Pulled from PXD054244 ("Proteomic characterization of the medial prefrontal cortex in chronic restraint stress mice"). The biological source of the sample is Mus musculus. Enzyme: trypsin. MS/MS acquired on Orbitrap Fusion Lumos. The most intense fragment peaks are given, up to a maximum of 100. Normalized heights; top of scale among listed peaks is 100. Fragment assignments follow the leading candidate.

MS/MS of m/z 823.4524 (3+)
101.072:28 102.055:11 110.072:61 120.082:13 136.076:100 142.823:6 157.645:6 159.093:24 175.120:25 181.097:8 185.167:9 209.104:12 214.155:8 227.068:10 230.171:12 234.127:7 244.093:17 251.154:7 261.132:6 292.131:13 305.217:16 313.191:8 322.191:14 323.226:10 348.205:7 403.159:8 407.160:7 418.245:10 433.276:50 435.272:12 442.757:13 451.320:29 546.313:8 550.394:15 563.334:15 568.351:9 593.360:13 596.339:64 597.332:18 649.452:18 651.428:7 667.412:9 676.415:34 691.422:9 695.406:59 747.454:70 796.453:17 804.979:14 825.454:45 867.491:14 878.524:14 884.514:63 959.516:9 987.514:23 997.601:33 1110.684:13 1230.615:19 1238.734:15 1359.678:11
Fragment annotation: [(175.12, "y1+"), (435.27, "y3+"), (563.33, "y4+"), (676.42, "y5+"), (747.45, "y6+"), (884.51, "y7+"), (442.76, "y7++"), (997.60, "y8+"), (1110.68, "y9+"), (1238.73, "y10+"), (433.28, "b1+"), (596.34, "b2+"), (695.41, "b3+"), (987.51, "b5+"), (1230.62, "b7+"), (418.25, "y3-NH3+"), (546.31, "y4-NH3+"), (867.49, "y7-NH3+"), (568.35, "a2+"), (667.41, "a3+"), (959.52, "a5+"), (209.10, "int HA"), (244.09, "int QD"), (292.13, "int YQ"), (313.19, "int ALQ"), (322.19, "int LHA"), (407.16, "int YQD"), (101.07, "imm(Q)"), (102.06, "imm(E)"), (110.07, "imm(H)"), (120.08, "imm(F)"), (136.08, "imm(Y)"), (305.22, "cleaved tag")]
Ranking:
#1 [+304.2071]-QYVEYQDQILHALQFIR (confidence 99%)
Modifications: a TMTpro tag on the N-terminus
Chemical formula: C108[13C]7H175N27[15N]2O31
Explained intensity: 72%
Bonds covered: 13 of 16
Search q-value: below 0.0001
Protein match: Ectopic P granules protein 5 homolog (Epg5, Q80TA9)
Neutral mass: 2467.335 Da